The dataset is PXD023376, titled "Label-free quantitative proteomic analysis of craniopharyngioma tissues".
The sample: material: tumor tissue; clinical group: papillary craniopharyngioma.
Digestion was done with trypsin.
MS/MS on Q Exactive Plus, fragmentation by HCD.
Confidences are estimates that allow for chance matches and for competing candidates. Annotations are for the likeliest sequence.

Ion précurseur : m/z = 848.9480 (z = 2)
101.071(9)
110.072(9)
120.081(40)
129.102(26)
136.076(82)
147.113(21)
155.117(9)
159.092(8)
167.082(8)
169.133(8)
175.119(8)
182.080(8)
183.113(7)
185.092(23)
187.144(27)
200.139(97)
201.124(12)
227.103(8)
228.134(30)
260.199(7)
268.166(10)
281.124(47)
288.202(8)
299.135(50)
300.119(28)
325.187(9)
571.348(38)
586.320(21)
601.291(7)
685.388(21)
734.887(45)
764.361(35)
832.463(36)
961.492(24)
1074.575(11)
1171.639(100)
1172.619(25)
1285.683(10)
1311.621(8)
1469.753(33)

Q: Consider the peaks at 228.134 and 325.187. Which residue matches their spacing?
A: Spacing 97.053 -> proline (P), residue mass 97.053.

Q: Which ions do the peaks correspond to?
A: {"147.113": "y1 +K", "260.199": "y2 +L", "571.348": "y5 +PDV", "685.388": "y6 +N", "832.463": "y7 +F", "961.492": "y8 +E", "1074.575": "y9 +L", "1171.639": "y10 +P", "586.320": "y10++", "1285.683": "y11 +N", "1469.753": "y13 +PS", "228.134": "b2 +NL", "325.187": "b3 +P", "129.102": "y1-H2O", "200.139": "a2", "167.082": "int(PS-H2O)", "185.092": "int(PS)", "281.124": "int(PSN-H2O)", "299.135": "int(PSN)", "120.081": "immonium F"}

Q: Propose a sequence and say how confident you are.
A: NLPSNPLEFNPDVLK (near certain)

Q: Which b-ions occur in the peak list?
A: b2 and b3.